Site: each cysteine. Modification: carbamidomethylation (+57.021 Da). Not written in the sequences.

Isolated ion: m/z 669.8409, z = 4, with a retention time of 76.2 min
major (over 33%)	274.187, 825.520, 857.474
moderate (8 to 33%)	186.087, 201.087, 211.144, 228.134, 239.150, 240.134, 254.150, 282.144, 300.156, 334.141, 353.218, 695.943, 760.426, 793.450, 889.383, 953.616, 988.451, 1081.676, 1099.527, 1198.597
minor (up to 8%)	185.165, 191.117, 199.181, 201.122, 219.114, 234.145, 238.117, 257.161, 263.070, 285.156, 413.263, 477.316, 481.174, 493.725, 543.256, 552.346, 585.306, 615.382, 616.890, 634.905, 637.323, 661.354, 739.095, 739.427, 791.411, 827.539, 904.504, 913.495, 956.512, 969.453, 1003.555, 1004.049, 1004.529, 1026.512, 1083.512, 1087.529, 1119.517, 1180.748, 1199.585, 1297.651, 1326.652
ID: ANVLLDLDELERASDM[Oxidation]TLSSDKPK
Certainty: low
Neutral mass: 2675.334 Da
Interpreted peaks: 186.087 b2; 257.161 a3; 285.156 b3; 661.354 y6; 739.427 b7; 857.474 y8-H2O; 969.453 y17++; 1083.512 y19++; 1119.517 y10-H2O
Likely co-fragmented peptide: EAVVGEGTHFM[Oxidation]IPIVQKPIIIDVR [z=4] - 201.087 b2; 274.187 y2; 300.156 b3; 615.382 y5; 825.520 y7; 953.616 y8; 1081.676 y9

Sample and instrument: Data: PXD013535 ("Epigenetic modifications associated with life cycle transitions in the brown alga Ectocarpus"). Source species: Ectocarpus siliculosus. The peptides come from proteins digested with trypsin. Which instrument and fragmentation? Q Exactive HF-X and HCD.